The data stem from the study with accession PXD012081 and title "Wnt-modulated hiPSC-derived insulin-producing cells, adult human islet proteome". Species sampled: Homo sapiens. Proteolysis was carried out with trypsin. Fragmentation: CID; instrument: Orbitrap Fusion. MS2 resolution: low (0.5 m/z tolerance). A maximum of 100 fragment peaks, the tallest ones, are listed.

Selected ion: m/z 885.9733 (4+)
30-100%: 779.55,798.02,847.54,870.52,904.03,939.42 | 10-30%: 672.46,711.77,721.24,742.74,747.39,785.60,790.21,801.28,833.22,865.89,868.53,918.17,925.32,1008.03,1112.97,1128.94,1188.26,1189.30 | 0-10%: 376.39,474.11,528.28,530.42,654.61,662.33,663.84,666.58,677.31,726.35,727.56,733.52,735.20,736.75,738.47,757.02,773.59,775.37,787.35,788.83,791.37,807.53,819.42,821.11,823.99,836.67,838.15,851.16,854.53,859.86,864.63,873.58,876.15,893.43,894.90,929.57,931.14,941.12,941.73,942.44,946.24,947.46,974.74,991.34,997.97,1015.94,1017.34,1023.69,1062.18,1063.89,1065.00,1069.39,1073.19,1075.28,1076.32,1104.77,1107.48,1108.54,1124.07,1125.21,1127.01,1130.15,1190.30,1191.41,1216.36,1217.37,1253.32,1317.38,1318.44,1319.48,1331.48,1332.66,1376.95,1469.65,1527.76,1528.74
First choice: (+229.16)-DGQM(+15.99)LPGEDEPLHALVTANTMENVK(+229.16)K(+229.16)
Probability: 99%
Other possibilities: none found
Formula: C144[13C]12H257N36[15N]3O49S2
Precursor mass error: +1.9 ppm
From protein: Splicing factor 1 (SF1, Q15637)
Organism: Homo sapiens
Precursor neutral mass: 3539.864 Da
Fragment matches: y(1) (376.39), b(3) (530.42), y(14) 3+ (672.46), b(4) (677.31), y(8) 2+ (711.77), y(2) (733.52), y(9) 2+ (747.39), b(5) (790.21), b(5) 13C (791.37), b(13) 2+ (833.22), b(14) 2+ (868.53), b(6)-NH3 (870.52), y(12) 2+ or b(23) 3+ (904.03), y(21) 3+ (918.17), b(15) 2+ (925.32), y(13) 2+ (939.42), b(16) 2+ (974.74), y(14) 2+ (1008.03), y(16) 2+ (1112.97), b(12) (1527.76)